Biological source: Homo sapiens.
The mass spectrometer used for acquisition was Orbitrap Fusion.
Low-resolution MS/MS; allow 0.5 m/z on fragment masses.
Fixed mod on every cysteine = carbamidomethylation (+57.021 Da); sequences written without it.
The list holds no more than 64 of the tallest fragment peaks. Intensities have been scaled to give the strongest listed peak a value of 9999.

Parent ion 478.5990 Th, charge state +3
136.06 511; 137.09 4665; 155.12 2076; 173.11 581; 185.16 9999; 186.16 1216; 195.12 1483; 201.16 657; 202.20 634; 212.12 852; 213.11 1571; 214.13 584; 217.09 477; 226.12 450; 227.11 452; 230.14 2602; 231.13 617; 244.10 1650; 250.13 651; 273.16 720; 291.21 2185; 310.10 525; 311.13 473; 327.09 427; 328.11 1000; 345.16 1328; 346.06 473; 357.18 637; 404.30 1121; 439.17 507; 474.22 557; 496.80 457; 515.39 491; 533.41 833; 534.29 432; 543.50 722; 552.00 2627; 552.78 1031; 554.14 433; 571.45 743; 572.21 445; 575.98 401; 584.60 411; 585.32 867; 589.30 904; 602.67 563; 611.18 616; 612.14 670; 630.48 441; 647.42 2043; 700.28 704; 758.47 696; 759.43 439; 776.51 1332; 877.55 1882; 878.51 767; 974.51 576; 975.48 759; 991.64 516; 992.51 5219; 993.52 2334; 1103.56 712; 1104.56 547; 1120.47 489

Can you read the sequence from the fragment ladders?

Charge 3+ and m/z 478.5990 put the neutral mass of the precursor at 1432.775 Da.

y-ion ladder, read starting at the C-terminus, from H2O plus a proton (19.018):
y ion 155.12: +136.10 = a gap, not read here
y ion 291.21: +136.09 = a gap, not read here
y ion 404.30: +113.09 = L/I
y ion 533.41: +129.11 = E
y ion 647.42: +114.01 = N
y ion 776.51: +129.09 = E
y ion 877.55: +101.04 = T
y ion 992.51: +114.96 = D
From the last y ion to the intact peptide (MH+): 441.27 = a gap, not read here

These steps get as far as (441.27 Da)DTENEL(136.09 Da)(136.10 Da), leaving the gaps open. L is written for L/I.

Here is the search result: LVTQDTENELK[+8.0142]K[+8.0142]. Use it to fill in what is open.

Gap 441.27 -> LVTQ (441.259)
Gap 136.09 -> K[+8.0142] (136.109)
Gap 136.10 -> K[+8.0142] (136.109)
Calculated mass 1432.774 Da; observed 1432.775 Da.

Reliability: 99%
Interpreted peaks: 137.09 y1-H2O | 155.12 y1 | 185.16 a2 | 195.12 b2-H2O | 213.11 b2 | 291.21 y2 | 404.30 y3 | 439.17 y7++ | 496.80 y8++ | 515.39 y4-H2O | 533.41 y4 | 552.00 y9-H2O++ | 647.42 y5 | 758.47 y6-H2O | 776.51 y6 | 877.55 y7 | 878.51 y7 isotope | 974.51 y8-H2O | 975.48 y8-NH3 | 992.51 y8 | 993.52 y8 isotope | 1103.56 y9-NH3 | 1104.56 y9-NH3 isotope